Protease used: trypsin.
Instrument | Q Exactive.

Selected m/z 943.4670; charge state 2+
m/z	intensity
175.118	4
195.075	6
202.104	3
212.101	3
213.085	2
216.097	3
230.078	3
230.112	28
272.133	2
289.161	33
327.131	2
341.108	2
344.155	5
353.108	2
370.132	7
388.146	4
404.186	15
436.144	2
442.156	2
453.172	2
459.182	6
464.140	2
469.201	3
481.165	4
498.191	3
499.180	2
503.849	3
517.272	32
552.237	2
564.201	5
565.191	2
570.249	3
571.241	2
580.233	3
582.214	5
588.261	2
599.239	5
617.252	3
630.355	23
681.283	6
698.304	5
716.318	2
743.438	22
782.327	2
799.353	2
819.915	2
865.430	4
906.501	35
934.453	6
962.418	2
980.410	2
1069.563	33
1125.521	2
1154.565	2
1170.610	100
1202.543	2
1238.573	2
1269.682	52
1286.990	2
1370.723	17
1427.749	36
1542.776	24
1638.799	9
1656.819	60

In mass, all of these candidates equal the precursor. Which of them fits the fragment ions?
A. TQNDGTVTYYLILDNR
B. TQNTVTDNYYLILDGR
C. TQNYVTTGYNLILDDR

A

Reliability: 99%
Annotated peaks: {"1170.61": "y(9)", "1656.82": "y(14)", "1269.68": "y(10)", "1427.75": "y(12)", "906.50": "y(7)", "1069.56": "y(8)", "289.16": "y(2)", "517.27": "y(4)", "230.11": "b(2)", "1542.78": "y(13)", "630.36": "y(5)", "743.44": "y(6)", "1370.72": "y(11)", "404.19": "y(3)", "1638.80": "y(14)-H2O", "459.18": "b(4)", "934.45": "prec-H2O^2", "344.16": "b(3)", "698.30": "b(7)-H2O", "599.24": "b(6)-H2O", "388.15": "internal NDGT", "175.12": "y(1)", "498.19": "b(5)-H2O", "617.25": "b(6)", "230.08": "internal ND", "212.10": "b(2)-H2O", "442.16": "b(4)-NH3", "1238.57": "b(11)-H2O", "499.18": "b(5)-NH3", "213.09": "b(2)-NH3", "272.13": "y(2)-NH3", "962.42": "b(9)-H2O", "327.13": "b(3)-NH3", "716.32": "b(7)", "799.35": "b(8)-H2O"}